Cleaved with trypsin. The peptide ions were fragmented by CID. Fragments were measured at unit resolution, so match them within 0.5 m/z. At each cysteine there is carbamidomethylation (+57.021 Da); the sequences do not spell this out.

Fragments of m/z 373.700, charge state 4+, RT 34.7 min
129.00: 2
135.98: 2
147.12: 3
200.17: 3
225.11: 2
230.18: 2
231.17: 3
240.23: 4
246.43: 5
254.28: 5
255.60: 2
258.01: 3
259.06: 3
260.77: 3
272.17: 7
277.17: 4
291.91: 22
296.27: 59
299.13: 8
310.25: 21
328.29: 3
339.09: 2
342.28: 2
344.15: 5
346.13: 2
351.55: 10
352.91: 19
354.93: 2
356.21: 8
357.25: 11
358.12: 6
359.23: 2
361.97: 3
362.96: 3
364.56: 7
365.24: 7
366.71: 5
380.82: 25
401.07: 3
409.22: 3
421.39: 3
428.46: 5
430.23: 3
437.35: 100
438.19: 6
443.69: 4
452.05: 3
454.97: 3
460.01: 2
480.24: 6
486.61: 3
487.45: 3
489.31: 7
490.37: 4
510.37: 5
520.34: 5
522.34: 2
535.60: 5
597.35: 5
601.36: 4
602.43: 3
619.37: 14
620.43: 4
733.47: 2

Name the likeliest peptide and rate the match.
#1 YKMPVIYSTHPR: 99%

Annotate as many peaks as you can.
y2+: 272.17
y7+++: 291.91
b5++: 310.25
y9-H2O+++ or y9-NH3+++: 351.55
y9+++: 357.25
y6++: 380.82
y3+: 409.22
y7++: 437.35
y4+: 510.37
b4+: 520.34
y5+: 597.35
b5+: 619.37
b5+ M+1: 620.43

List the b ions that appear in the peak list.
b4 and b5.

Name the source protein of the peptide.
Capsular polysaccharide synthesis enzyme CapG (capG, A0A0H3K5M7), residues 230 to 241.

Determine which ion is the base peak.
m/z 437.35 is labelled y7++, which refers to the last 7 residues (IYSTHPR), charge 2+.

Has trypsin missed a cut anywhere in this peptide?
Missed after K2; count 1.